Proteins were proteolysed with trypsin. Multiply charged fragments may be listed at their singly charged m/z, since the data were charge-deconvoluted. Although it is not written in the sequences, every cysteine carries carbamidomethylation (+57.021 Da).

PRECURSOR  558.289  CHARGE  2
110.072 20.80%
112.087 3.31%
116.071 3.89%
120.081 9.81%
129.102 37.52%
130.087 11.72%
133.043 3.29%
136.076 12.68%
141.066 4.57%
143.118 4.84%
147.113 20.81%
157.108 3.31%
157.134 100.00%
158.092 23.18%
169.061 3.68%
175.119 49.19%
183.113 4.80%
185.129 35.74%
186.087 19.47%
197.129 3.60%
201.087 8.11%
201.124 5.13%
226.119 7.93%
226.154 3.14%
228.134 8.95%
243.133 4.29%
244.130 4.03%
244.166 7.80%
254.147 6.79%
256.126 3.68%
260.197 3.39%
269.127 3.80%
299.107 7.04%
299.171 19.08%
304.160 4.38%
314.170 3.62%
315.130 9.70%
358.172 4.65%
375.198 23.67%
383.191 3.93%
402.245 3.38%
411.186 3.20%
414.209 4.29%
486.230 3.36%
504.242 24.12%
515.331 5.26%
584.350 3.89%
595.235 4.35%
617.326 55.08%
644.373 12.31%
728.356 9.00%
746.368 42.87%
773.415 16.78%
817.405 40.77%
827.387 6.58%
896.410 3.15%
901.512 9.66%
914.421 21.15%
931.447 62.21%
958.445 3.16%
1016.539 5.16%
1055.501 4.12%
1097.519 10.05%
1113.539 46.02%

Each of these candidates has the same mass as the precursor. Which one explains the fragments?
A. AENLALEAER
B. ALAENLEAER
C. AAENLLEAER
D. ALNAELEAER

D, peptide ALNAELEAER. Number of matched b and y ions: 7 for A, 7 for B, 5 for C and 10 for D.

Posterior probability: 0.99
Assigned peaks:
y1 +R	175.12
y2 +E	304.16
y3 +A	375.20
y4 +E	504.24
y5 +L	617.33
y6 +E	746.37
y7 +A	817.41
y8 +N	931.45
b2 +AL	185.13
b3 +N	299.17
y1-H2O	157.11
y1-NH3	158.09
y3-NH3	358.17
y4-H2O	486.23
y6-H2O	728.36
y8-NH3	914.42
a2	157.13
internal-NA	186.09
internal-AE	201.09
internal-LN	228.13
internal-EL	243.13
internal-AEL	314.17
internal-NAE	315.13
imm. R-NH3	112.09